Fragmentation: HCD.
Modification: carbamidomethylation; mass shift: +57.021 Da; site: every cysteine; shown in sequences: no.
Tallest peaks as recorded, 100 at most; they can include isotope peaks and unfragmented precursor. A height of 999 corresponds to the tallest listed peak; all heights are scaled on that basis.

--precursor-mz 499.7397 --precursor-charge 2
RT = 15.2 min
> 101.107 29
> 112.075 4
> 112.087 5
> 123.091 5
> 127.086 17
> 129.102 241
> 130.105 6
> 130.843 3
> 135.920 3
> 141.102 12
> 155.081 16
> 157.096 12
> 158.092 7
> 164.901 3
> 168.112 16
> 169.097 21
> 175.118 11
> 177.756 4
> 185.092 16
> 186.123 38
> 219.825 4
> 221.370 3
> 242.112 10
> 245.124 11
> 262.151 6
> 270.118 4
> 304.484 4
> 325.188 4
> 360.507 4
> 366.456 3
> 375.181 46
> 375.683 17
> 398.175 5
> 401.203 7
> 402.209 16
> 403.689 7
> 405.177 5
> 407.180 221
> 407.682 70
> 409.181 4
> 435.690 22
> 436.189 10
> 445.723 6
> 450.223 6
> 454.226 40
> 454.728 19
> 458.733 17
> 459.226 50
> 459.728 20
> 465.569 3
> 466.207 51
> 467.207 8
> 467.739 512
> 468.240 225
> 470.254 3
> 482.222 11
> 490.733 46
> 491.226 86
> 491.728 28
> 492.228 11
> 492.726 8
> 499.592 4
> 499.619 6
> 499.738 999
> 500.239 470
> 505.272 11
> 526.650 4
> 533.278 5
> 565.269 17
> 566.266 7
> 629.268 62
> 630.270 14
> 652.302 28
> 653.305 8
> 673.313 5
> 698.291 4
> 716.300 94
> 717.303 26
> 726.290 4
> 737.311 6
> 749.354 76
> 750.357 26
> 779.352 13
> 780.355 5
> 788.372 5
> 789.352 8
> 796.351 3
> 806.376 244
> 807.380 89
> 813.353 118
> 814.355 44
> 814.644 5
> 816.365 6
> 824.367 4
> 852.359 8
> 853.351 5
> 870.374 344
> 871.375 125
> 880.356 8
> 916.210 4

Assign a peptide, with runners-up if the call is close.
KGPSYGM[Oxidation]SR
How sure: 99%

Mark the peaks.
101.107 a1, 112.087 Imm-R-17, 127.086 int(GP-28), 155.081 int(GP), 157.096 int(PS-28), 158.092 y1-17, 168.112 b2-18, 169.097 b2-17, 175.118 y1, 185.092 int(PS), 186.123 b2, 242.112 int(GPS), 245.124 y2-17, 262.151 y2, 375.181 y7-64^2, 375.683 y7-64^2 isotope, 398.175 y7-18^2, 402.209 y4-64, 403.689 y8-64^2, 405.177 int(GPSY), 407.180 y7^2, 407.682 y7^2 isotope, 409.181 y3, 435.690 y8^2, 436.189 y8^2 isotope, 466.207 y4, 467.207 y4 isotope, 467.739 parent-64^2, 468.240 parent-64^2 isotope, 490.733 parent-18^2, 491.226 parent-17^2, 491.728 parent-17^2 isotope, 492.228 parent-17^2 2nd isotope, 492.726 parent-17^2 3rd isotope, 499.738 parent^2, 500.239 parent^2 isotope, 565.269 y5-64, 629.268 y5, 630.270 y5 isotope, 652.302 y6-64, 653.305 y6-64 isotope, 698.291 y6-18, 716.300 y6, 717.303 y6 isotope, 749.354 y7-64, 750.357 y7-64 isotope, 806.376 y8-64, 807.380 y8-64 isotope, 813.353 y7, 814.355 y7 isotope, 852.359 y8-18, 853.351 y8-17, 870.374 y8, 871.375 y8 isotope

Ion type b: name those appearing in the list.
b2.

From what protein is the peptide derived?
Transgelin (TAGLN, Q01995), residues 4 to 12.